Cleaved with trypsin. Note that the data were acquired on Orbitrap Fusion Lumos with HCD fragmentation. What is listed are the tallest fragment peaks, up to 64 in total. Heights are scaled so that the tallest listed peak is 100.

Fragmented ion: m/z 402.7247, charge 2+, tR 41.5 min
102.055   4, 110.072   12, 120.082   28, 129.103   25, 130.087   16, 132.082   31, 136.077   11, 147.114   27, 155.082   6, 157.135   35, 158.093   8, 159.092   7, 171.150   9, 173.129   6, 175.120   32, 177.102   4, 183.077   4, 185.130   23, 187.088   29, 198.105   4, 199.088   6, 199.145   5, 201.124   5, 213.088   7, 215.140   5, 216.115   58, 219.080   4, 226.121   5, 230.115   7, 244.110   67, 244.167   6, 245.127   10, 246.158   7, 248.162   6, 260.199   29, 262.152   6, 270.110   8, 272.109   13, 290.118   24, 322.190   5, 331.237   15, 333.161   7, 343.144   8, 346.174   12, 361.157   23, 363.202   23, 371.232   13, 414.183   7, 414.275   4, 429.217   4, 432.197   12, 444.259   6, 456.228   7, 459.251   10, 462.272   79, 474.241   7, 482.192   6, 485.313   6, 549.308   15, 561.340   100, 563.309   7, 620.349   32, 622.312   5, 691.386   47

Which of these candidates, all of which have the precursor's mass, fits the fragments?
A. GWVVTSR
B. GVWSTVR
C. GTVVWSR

GWVVTSR, candidate A. How many b and y ions match? 6 for A, 2 for B and 2 for C.

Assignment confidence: 99%
Fragment matches: y5+ at 561.340, y4+ at 462.272, b2+ at 244.110, a2+ at 216.115, y1+ at 175.120, y3+ at 363.202, y3-NH3+ at 346.174, y2-NH3+ at 245.127, y1-NH3+ at 158.093, imm. W at 159.092, y4-H2O+ at 444.259, y2+ at 262.152